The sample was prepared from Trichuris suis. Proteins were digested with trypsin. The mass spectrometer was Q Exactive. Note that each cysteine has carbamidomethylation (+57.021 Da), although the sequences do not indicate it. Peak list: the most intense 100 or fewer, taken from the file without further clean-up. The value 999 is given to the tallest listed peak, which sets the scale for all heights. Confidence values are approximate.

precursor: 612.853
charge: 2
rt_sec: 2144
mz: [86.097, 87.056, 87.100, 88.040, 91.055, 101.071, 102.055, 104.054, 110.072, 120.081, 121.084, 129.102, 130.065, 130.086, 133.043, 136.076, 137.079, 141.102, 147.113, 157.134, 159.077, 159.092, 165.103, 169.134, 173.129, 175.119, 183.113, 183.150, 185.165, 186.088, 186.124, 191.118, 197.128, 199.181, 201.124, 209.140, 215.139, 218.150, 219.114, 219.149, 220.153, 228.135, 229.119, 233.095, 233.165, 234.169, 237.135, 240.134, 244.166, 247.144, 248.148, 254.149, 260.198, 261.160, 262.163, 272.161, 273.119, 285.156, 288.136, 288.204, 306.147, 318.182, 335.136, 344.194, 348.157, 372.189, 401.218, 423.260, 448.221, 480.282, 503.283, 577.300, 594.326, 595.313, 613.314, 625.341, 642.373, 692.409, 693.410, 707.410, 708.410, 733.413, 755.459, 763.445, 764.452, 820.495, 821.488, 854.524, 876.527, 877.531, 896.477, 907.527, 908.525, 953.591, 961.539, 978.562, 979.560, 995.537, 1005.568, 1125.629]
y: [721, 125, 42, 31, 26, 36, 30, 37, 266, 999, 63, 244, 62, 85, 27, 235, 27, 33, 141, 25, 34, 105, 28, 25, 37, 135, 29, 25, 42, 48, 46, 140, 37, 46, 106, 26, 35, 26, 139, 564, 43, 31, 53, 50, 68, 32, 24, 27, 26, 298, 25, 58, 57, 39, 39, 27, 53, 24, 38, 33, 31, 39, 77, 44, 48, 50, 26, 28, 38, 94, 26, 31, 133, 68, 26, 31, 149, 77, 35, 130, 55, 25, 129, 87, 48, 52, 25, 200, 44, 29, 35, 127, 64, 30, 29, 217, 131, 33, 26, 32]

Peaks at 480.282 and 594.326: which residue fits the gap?
A gap of 114.044 fits asparagine (N), residue mass 114.043.

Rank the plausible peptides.
VFASLINGYLK
Probability correct: 99%

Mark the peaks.
120.081 immonium F, 86.097 immonium L/I, 219.149 a2, 247.144 b2, 129.102 y1-18, 136.076 immonium Y, 978.562 y9, 147.113 y1, 191.118 int FA-28, 219.114 int FA, 594.326 y5, 979.560 y9 iso1, 707.410 y6, 907.527 y8, 87.056 immonium N, 201.124 int SL, 480.282 y4, 130.086 y1-17, 335.136 int NGY, 908.525 y8 iso1, 121.084 immonium F iso1, 254.149 int ASL-18, 260.198 y2, 708.410 y6 iso1, 820.495 y7, 220.153 a2 iso1, 87.100 immonium L/I iso1, 318.182 b3, 288.136 int FAS-18, 448.221 int INGY, 173.129 int SL-28, 159.077 int AS, 1125.629 y10, 577.300 y5-17, 306.147 int FAS, 228.135 int IN, 961.539 y9-17, 183.113 int SL-18, 423.260 y3, 137.079 immonium Y iso1, 272.161 int ASL, 248.148 b2 iso1, 285.156 int ING

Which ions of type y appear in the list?
y1, y2, y3, y4, y5, y6, y7, y8, y9 and y10.